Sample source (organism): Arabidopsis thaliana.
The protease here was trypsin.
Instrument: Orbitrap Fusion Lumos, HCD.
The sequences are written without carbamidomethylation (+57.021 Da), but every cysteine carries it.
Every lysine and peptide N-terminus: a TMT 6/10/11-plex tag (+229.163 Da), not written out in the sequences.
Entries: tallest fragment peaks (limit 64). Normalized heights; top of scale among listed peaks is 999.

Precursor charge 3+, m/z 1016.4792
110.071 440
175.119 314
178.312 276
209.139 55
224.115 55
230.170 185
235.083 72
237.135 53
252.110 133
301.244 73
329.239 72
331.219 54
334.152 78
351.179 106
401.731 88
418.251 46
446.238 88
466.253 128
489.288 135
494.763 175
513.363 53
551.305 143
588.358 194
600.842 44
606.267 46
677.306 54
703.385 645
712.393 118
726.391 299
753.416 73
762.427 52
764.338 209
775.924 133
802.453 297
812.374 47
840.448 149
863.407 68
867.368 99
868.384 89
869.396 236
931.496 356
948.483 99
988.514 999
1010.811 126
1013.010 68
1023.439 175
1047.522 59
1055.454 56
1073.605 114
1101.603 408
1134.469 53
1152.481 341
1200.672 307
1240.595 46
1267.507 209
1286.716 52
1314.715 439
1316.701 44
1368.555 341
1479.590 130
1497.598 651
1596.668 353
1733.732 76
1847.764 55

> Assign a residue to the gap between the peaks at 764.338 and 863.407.
The two peaks differ by 99.069; this matches valine (V), residue mass 99.068.

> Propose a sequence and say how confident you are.
TSAVDVEGIVNHVETDECVSACGVDR
Estimated probability: 0.99

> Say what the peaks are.
110.07: imm(H); 175.12: y1; 209.14: int(HV-CO); 224.12: int(NH-CO); 230.17: tag ion; 237.14: int(HV); 252.11: int(NH); 331.22: b1; 351.18: int(VNH); 418.25: b2; 446.24: y4; 489.29: b3; 588.36: b4; 606.27: y5; 677.31: y6; 703.39: b5; 726.39: b12++; 764.34: y7; 775.92: b13++; 802.45: b6; 840.45: b14++; 863.41: y8; 867.37: y15++; 931.50: b7; 948.48: b16++; 988.51: b8; 1010.81: precursor-NH3+++; 1013.01: b17++; 1023.44: y9; 1073.61: a9; 1101.60: b9; 1134.47: y10-H2O; 1152.48: y10; 1200.67: b10; 1267.51: y11; 1286.72: a11; 1314.72: b11; 1368.56: y12; 1479.59: y13-H2O; 1497.60: y13; 1596.67: y14; 1733.73: y15; 1847.76: y16

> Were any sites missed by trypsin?
No missed sites.

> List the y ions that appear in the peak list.
y1, y4, y5, y6, y7, y8, y9, y10, y11, y12, y13, y14, y15 and y16.